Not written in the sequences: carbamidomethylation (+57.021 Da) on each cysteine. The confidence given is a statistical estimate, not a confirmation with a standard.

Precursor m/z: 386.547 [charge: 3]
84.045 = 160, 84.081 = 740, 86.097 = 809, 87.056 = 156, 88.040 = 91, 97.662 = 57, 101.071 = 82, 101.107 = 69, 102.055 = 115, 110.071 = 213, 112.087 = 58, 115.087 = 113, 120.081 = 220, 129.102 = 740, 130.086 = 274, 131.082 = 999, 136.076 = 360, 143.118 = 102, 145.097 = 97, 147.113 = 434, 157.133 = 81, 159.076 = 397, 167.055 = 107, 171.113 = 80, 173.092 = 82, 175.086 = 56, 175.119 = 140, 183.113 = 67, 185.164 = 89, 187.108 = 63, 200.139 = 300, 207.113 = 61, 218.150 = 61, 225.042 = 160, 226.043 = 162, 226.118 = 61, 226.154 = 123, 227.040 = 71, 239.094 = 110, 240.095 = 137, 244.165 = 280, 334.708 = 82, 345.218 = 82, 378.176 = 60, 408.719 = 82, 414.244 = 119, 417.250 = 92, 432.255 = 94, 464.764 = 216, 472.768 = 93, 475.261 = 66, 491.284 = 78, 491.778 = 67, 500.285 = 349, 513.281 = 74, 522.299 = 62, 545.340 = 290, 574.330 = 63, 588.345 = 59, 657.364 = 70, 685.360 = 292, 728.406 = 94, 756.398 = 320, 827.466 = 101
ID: SAATAVRGEAPK [99%]
Molecular formula: C48H84N16O17
Theoretical neutral mass: 1156.6200 Da
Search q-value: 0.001
Neutral mass: 1156.619 Da
Explained peaks: immonium E-18 = 84.05; immonium K-17 = 84.08; immonium K = 101.11; immonium E = 102.06; immonium R-17 = 112.09; y1-18 = 129.10; y1-17 = 130.09; a2 = 131.08; y1 = 147.11; b2 = 159.08; y2-18 = 226.15; y2 = 244.17; y8^2 = 414.24; y9^2 = 464.76; y10-18^2 = 491.28; y10-17^2 = 491.78; y10^2 = 500.29; b7 = 657.36; y8 = 827.47

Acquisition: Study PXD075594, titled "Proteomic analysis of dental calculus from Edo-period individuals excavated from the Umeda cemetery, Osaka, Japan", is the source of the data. Sample conditions: organism: Homo sapiens; material: dental calculus (archaeological). Digestion of the proteins employed trypsin. Spectra were acquired by HCD fragmentation; the instrument was Q Exactive Plus.